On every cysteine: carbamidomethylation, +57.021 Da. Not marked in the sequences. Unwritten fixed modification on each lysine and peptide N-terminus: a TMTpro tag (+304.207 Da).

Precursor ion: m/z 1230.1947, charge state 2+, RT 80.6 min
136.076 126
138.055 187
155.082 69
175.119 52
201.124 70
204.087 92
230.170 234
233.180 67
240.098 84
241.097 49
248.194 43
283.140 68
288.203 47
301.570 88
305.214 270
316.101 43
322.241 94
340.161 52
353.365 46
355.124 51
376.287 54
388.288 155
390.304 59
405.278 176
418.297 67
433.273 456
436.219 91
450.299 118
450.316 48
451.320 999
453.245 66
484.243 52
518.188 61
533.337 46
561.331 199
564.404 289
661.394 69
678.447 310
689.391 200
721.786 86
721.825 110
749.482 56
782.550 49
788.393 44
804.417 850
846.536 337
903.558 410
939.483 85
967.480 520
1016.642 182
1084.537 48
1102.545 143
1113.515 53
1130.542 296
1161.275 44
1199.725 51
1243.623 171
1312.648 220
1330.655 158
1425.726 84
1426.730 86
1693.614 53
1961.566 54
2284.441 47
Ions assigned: 451.320 is y1 | 564.404 is y2 | 678.447 is y3 | 749.482 is y4 | 846.536 is y5 | 903.558 is y6 | 1016.642 is y7 | 433.273 is b1 | 561.331 is b2 | 689.391 is b3 | 804.417 is b4 | 967.480 is b5 | 1130.542 is b6 | 1243.623 is b7 | 1330.655 is b8 | 1199.725 is y9-NH3 | 1113.515 is b6-NH3 | 1312.648 is b8-H2O | 1425.726 is b9-H2O | 405.278 is a1 | 533.337 is a2 | 661.394 is a3 | 939.483 is a5 | 1102.545 is a6 | 155.082 is internal GP | 201.124 is internal LS | 283.140 is internal PAN | 340.161 is internal GPAN | 136.076 is imm. Y | 305.214 is intact tag | 1426.730 is b9-H2O 13C
Matches:
  QQQDYYLSILGPANIK - near certain
Chemical formula: C100[13C]14H181N23[15N]4O32 | Monoisotopic mass: 2458.3717 Da | Cleavages seen: 15 of 15 | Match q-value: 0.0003 | Source protein: Ubiquitin carboxyl-terminal hydrolase 8 (Usp8, D3ZN39) | Residues: 81-96

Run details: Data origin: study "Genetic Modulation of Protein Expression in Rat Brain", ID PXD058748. Species: Rattus norvegicus. Sample conditions: material: whole brain. The proteins had been digested by trypsin. Fragmentation was carried out by HCD, with Orbitrap Fusion as the instrument.